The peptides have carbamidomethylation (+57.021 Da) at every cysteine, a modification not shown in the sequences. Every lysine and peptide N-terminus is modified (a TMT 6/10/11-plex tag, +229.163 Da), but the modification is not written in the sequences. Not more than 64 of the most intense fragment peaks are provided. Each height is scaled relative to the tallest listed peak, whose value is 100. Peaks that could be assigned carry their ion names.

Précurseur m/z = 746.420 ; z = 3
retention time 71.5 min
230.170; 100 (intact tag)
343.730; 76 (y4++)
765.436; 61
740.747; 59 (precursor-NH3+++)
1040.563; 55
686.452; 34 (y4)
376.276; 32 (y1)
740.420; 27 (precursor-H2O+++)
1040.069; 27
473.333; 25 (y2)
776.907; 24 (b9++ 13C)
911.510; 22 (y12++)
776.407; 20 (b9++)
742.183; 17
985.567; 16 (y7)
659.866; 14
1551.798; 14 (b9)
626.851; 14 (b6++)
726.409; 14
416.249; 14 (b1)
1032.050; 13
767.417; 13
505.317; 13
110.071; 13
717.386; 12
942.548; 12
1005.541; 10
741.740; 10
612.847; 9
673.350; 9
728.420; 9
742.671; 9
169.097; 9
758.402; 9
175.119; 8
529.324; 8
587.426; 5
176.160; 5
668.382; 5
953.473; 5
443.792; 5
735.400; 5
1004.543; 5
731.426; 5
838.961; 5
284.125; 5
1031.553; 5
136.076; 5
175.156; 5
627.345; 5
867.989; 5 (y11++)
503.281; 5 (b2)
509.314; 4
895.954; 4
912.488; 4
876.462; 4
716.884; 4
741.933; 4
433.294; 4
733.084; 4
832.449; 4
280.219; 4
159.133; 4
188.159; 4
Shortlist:
* WSFMNKPSDGRPK (prob. 95%)
Elemental formula: C93[13C]12H164N23[15N]3O25S | Calculated monoisotopic mass: 2236.2395 Da | Backbone bonds with an ion: 6 of 12 | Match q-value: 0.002 | Source protein: NADH dehydrogenase [ubiquinone] flavoprotein 1, mitochondrial (Ndufv1, Q91YT0) | Residues: 99-111 | Taxon: Mus musculus | Precursor neutral mass: 2236.238 Da | Order not fixed by the main ion series: F3-K6, P7-D9, G10-R11

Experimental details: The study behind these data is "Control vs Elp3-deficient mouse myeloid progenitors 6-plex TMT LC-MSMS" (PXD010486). Sample origin: Mus musculus. Sample conditions: material: bone marrow myeloid progenitor cells (Lineage- Sca1- Kit+); genotypes mixed: control (Elp3 floxed) and Elp3-deficient (Elp3 floxed vav-iCre), 3 each. Proteolytic enzyme: trypsin. Instrument | Q Exactive.